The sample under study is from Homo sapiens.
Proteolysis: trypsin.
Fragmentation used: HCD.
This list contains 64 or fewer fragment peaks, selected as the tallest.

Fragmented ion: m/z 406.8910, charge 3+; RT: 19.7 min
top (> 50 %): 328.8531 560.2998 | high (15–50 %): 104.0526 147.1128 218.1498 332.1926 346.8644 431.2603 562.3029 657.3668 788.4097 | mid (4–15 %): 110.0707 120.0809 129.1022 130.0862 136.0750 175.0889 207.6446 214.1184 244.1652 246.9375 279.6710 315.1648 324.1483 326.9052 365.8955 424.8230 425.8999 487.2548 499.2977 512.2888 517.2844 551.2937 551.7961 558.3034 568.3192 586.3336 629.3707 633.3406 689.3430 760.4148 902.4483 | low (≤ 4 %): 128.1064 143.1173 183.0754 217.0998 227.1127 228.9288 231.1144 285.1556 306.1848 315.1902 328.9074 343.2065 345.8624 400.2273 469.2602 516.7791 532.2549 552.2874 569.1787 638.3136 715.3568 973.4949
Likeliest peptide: VSRVGSAMVNAK (almost certain, 99%)
Modified residues: none
Intensity explained: 59%
Cleavages seen: 10 of 11
Source protein: Coagulation factor XIII A chain (F13A1, P00488)
Species: Homo sapiens
Precursor neutral mass: 1217.651 Da
Order not shown by the fragments: V4-G5
Annotation: y1 (147.1128); y2 (218.1498); y3 (332.1926); y4 (431.2603); y5 (562.3029); y6 (633.3406); y10 2+ (516.7791); y11 2+ (560.2998); b3 (343.2065); b5 (499.2977); b6 (586.3336); b7 (657.3668); b8 (788.4097); y1-H2O (129.1022); y1-NH3 (130.0862); y3-NH3 (315.1648); y11-H2O 2+ (551.2937); b6-H2O (568.3192); b6-NH3 2+ (285.1556); a7 (629.3707); a8 (760.4148); int. VN (214.1184); int. MV (231.1144); int. SRVG (400.2273); imm M (104.0526); y11-H2O 2+ isotope (551.7961)